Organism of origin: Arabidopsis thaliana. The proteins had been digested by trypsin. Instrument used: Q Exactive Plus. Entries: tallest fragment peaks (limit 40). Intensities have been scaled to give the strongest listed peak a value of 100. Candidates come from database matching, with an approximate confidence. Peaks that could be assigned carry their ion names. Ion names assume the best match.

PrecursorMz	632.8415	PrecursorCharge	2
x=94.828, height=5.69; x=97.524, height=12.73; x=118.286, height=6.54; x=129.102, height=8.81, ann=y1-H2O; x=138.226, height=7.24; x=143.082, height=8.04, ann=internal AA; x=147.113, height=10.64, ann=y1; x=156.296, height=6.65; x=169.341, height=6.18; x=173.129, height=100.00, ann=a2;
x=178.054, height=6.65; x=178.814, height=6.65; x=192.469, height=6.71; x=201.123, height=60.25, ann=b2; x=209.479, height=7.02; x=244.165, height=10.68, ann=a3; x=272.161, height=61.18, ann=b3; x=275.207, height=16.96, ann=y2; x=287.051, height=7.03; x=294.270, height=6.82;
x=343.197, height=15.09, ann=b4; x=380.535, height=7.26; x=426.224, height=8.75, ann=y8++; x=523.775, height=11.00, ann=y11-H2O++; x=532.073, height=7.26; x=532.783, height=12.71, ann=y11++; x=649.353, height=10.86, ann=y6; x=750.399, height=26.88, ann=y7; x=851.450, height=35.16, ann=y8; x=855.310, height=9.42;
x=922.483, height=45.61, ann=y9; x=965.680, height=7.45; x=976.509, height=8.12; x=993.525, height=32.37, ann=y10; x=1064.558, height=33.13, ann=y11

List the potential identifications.
SLAAATTTSADKK
Match confidence: almost certain, 99%

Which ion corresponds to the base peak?
That peak, m/z 173.129, is a2: the first 2 residues (SL), charge 1+, minus CO.

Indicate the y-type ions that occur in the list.
y1, y2, y6, y7, y8, y9, y10 and y11.

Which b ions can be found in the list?
b2, b3 and b4.